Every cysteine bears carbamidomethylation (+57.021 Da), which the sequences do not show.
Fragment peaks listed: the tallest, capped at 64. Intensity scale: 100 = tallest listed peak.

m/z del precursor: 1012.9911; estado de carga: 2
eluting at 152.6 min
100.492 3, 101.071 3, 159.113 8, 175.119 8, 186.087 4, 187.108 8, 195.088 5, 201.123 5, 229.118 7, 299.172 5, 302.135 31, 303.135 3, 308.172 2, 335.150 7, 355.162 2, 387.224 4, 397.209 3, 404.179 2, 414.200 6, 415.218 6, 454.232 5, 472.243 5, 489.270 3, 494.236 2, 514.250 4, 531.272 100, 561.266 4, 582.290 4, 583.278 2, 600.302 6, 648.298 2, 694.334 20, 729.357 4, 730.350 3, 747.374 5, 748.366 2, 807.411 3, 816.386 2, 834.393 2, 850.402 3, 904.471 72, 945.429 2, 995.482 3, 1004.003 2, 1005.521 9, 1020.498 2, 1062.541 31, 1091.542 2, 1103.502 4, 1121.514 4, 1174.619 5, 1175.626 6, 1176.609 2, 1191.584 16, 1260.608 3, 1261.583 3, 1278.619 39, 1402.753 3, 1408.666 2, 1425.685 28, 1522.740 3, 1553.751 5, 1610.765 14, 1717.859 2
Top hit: SVDLGQFSEGTPLYPVCR [99%]
Mods: only the fixed ones | Chemical formula: C89H137N23O29S | Matched intensity: 88% | Bond coverage: 14 of 17 | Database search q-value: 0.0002 | Source protein: Lin-37 DREAM MuvB core complex component (LIN37, A0A8V0X7Y0) | Measured neutral mass: 2023.968 Da | Residues the ladder does not order: S1-V2, P12-L13, P15-V16
Interpreted peaks:
175.119 → y(1)
335.150 → y(2)
531.272 → y(4)
694.334 → y(5)
904.471 → y(7)
1005.521 → y(8)
1062.541 → y(9)
1191.584 → y(10)
1278.619 → y(11)
1425.685 → y(12)
1553.751 → y(13)
1610.765 → y(14)
187.108 → b(2)
302.135 → b(3)
415.218 → b(4)
472.243 → b(5)
600.302 → b(6)
747.374 → b(7)
834.393 → b(8)
1121.514 → b(11)
514.250 → y(4)-NH3
1260.608 → y(11)-H2O
1261.583 → y(11)-NH3
1408.666 → y(12)-NH3
397.209 → b(4)-H2O
454.232 → b(5)-H2O
582.290 → b(6)-H2O
583.278 → b(6)-NH3
729.357 → b(7)-H2O
816.386 → b(8)-H2O
945.429 → b(9)-H2O
1103.502 → b(11)-H2O
159.113 → a(2)
387.224 → a(4)
186.087 → internal-GQ
201.123 → internal-DL-CO
229.118 → internal-DL
299.172 → internal-LGQ
414.200 → internal-DLGQ
101.071 → Imm-Q

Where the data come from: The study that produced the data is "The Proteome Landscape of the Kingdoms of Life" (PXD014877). Automated in-StageTip (PreOmics iST) lysis, reduction and alkylation at 95 °C, trypsin/LysC digestion; eukaryotic peptides fractionated into 8 high-pH reversed-phase fractions; nanoLC on uPAC micropillar columns, label-free DDA on Q Exactive HF-X. Proteins were proteolysed with trypsin. How were the ions fragmented? By HCD.